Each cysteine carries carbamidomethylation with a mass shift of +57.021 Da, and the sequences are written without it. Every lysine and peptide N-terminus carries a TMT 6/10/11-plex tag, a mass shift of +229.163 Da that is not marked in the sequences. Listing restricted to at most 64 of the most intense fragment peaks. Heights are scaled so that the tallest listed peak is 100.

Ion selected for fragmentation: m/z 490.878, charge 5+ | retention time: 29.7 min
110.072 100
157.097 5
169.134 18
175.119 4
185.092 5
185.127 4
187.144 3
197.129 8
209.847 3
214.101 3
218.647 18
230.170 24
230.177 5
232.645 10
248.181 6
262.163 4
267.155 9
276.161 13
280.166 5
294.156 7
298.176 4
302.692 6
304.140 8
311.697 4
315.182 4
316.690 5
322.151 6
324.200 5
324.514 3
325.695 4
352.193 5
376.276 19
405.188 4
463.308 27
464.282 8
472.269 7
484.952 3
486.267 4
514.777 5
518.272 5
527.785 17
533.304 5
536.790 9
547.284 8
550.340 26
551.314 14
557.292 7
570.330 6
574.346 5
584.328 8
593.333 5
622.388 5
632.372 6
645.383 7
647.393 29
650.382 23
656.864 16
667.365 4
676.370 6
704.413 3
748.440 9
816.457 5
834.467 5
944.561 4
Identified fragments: 376.276 [y1 +K] | 463.308 [y2 +S] | 550.340 [y3 +S] | 647.393 [y4 +P] | 324.200 [y4++] | 748.440 [y5 +T] | 944.561 [y7 +PV] | 464.282 [b2 +PH] | 232.645 [b2++] | 551.314 [b3 +S] | 276.161 [b3++] | 650.382 [b4 +V] | 325.695 [b4++] | 834.467 [b6 +PS] | 486.267 [b7++ +H] | 324.514 [b7+++] | 536.790 [b8++ +T] | 593.333 [b9++ +L] | 533.304 [b3-H2O] | 267.155 [b3-H2O++] | 632.372 [b4-H2O] | 316.690 [b4-H2O++] | 816.457 [b6-H2O] | 527.785 [b8-H2O++] | 584.328 [b9-H2O++] | 676.370 [b11-H2O++] | 622.388 [a4] | 157.097 [internal PS-CO] | 169.134 [internal VP-CO] | 185.092 [internal PS] | 197.129 [internal VP] | 280.166 [internal LPS-H2O] | 298.176 [internal LPS] | 304.140 [internal PSH-H2O] | 322.151 [internal PSH] | 518.272 [internal PSHPV] | 110.072 [imm(H)] | 230.170 [cleaved tag]
Matches:
- PHSVPSHTLPSHPVTPSSK | 99%
Elemental formula: C104[13C]8H178N28[15N]2O31 | Calculated mass: 2449.3483 Da | Matched intensity: 76% | Backbone bonds with an ion: 13 of 18 | Species: Homo sapiens | Precursor neutral mass: 2449.354 Da | Order not fixed by the main ion series: P1-H2, P5-S6, P10-H12, P13-V14

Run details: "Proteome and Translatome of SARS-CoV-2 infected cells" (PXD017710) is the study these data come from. Sample source (organism): Homo sapiens. Sample conditions: run type: fraction series; material: cells; fraction: 8. Proteins were cut into peptides with trypsin. These are HCD spectra acquired on Q Exactive HF.